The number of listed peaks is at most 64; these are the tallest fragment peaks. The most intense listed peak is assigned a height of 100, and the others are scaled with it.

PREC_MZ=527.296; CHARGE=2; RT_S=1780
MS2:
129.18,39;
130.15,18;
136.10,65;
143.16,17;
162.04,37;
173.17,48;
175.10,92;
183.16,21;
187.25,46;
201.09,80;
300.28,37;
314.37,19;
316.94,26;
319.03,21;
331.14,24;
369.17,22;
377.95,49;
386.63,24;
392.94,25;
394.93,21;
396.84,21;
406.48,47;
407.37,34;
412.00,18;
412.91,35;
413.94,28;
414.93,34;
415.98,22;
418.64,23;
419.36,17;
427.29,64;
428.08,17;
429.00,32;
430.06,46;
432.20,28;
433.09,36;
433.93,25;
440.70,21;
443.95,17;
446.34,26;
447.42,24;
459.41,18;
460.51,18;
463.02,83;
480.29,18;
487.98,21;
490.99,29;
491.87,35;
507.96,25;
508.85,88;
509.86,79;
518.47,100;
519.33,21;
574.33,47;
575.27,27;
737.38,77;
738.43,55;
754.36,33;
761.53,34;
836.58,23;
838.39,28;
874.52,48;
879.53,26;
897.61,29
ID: EAVYFLRR (0.98)
Modifications: none | Formula: C49H76N14O12 | Theoretical neutral mass: 1052.5767 Da | Backbone bonds with an ion: 4 of 7 | Measured neutral mass: 1052.577 Da | Stretches of unproven order: E1-A2, Y4-L6
Peak labels: 175.10 y1, 331.14 y2, 754.36 y5, 377.95 y5++, 201.09 b2, 300.28 b3, 879.53 b7, 183.16 b2-H2O, 173.17 a2, 463.02 y7++ or b4, 518.47 prec-H2O++, 136.10 immonium Y

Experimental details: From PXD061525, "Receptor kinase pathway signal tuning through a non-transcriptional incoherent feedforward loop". The sample material stems from Arabidopsis thaliana. Proteolytic enzyme: trypsin. The instrument was Orbitrap Fusion. Fragment tolerance: 0.5 m/z.